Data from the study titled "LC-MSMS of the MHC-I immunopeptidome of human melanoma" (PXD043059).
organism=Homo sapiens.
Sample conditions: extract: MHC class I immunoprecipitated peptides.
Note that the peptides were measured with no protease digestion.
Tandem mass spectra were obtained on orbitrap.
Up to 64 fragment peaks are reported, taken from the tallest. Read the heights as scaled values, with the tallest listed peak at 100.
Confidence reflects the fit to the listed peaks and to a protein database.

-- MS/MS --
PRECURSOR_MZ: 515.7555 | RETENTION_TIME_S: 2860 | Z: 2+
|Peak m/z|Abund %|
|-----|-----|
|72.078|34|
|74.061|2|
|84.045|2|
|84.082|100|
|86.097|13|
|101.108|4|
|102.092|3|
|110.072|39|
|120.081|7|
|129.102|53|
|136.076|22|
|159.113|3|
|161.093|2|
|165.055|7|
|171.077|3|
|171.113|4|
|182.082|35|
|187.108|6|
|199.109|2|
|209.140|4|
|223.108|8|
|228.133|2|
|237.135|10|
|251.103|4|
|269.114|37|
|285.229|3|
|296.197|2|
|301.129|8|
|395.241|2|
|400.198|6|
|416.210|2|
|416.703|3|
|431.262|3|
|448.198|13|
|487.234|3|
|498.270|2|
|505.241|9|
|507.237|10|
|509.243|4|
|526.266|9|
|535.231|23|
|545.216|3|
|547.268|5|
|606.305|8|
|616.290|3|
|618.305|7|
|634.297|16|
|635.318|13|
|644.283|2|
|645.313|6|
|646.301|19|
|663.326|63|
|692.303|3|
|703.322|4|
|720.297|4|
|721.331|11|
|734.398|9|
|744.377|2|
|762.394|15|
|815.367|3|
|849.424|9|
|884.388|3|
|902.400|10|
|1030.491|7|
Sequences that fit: {"KSFYHVSY": "almost certain, 99%"}
Modified residues: none
Formula: C50H67N11O13
Calculated monoisotopic mass: 1029.4920 Da
Error: +4.3 ppm
Matched intensity: 69%
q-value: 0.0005
Taxon: Homo sapiens
Order taken from the database: F3-Y4
Matched peaks:
y_1	182.082
y_2	269.114
y_4	505.241
y_6	815.367
y_7	902.400
b_4	526.266
b_5	663.326
b_6	762.394
b_7	849.424
y_2-H2O	251.103
y_4-H2O	487.234
y_7-H2O	884.388
b_2-NH3	199.109
b_4-NH3	509.243
b_5-H2O	645.313
b_5-NH3	646.301
b_6-H2O	744.377
b_7-H2O 2+	416.210
b_7-NH3 2+	416.703
a_1	101.108
a_4	498.270
a_6	734.398
precursor-NH3 2+	507.237
internal VS-CO	159.113
internal VS	187.108
internal HV-CO	209.140
internal HV	237.135
internal YH	301.129
internal YHV	400.198
internal FYH	448.198
internal SFYH	535.231
internal FYHV	547.268
imm. K-NH3	84.082
imm. H	110.072
imm. F	120.081
imm. Y	136.076